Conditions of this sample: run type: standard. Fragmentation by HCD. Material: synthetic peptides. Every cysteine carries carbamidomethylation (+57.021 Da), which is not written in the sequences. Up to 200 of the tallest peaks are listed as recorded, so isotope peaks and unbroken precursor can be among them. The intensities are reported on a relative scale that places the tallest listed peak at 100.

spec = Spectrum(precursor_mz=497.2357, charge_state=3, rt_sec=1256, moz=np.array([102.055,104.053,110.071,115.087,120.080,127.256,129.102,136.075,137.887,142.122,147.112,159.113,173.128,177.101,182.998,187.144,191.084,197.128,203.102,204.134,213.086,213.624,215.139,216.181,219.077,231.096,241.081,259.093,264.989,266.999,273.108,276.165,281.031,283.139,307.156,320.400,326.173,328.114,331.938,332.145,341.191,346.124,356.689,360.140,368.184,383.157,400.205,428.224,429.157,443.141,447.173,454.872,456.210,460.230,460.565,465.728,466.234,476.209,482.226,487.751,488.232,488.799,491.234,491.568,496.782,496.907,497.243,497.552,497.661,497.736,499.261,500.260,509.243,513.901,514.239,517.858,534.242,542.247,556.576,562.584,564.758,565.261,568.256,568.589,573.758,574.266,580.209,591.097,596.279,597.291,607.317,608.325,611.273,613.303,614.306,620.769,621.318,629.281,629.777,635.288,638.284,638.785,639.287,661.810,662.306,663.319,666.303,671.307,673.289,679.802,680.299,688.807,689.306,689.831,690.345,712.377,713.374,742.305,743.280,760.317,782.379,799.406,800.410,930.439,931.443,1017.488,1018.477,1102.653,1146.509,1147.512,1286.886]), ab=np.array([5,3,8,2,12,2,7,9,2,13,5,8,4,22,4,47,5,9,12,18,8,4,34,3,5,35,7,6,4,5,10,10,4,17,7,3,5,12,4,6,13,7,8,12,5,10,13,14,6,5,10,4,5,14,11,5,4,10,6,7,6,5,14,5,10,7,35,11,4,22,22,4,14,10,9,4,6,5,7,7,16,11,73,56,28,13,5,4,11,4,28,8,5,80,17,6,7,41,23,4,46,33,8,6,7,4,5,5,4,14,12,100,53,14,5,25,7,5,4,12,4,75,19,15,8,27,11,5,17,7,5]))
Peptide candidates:
- ITEESMSVNASHGK - 0.99
Molecular formula: C60H100N18O24S
Precursor error: -1.7 ppm
Explained intensity: 63%
Cleavages seen: 13 of 13
Neutral mass: 1488.685 Da
Order taken from the database: none
Labelled peaks: 102.055: immonium E, 104.053: immonium M, 110.071: immonium H, 129.102: y1-H2O, 147.112: y1, 187.144: a2, 191.084: int(SM-CO), 197.128: b2-H2O, 203.102: int(TE-CO), 204.134: y2, 213.086: int(TE-H2O), 215.139: b2, 219.077: int(SM), 231.096: int(TE), 241.081: int(EE-H2O), 259.093: int(EE), 307.156: y6^2+, 326.173: b3-H2O, 328.114: int(EES-H2O), 341.191: y3, 346.124: int(EES), 356.689: y7^2+, 360.140: int(TEE), 400.205: y8^2+, 428.224: y4, 447.173: int(TEES), 465.728: y9^2+, 466.234: y9^2+ isotope, 482.226: y5-NH3, 491.234: p-H2O^3+, 491.568: p-H2O^3+ isotope, 499.261: y5, 500.260: y5 isotope, 509.243: y10^2+, 542.247: b5-H2O, 564.758: y11-H2O^2+, 565.261: y11-H2O^2+ isotope, 573.758: y11^2+, 596.279: y6-NH3, 613.303: y6, 614.306: y6 isotope, 629.281: y12-H2O^2+, 629.777: y12-H2O^2+ isotope, 638.284: y12^2+, 638.785: y12^2+ isotope, 639.287: y12^2+ 2nd isotope, 673.289: b6-H2O, 679.802: y13-H2O^2+, 680.299: y13-H2O^2+ isotope, 688.807: y13^2+, 689.306: y13^2+ isotope, 712.377: y7, 713.374: y7 isotope, 760.317: b7-H2O, 782.379: y8-NH3, 799.406: y8, 800.410: y8 isotope, 930.439: y9, 931.443: y9 isotope, 1017.488: y10, 1146.509: y11, 1147.512: y11 isotope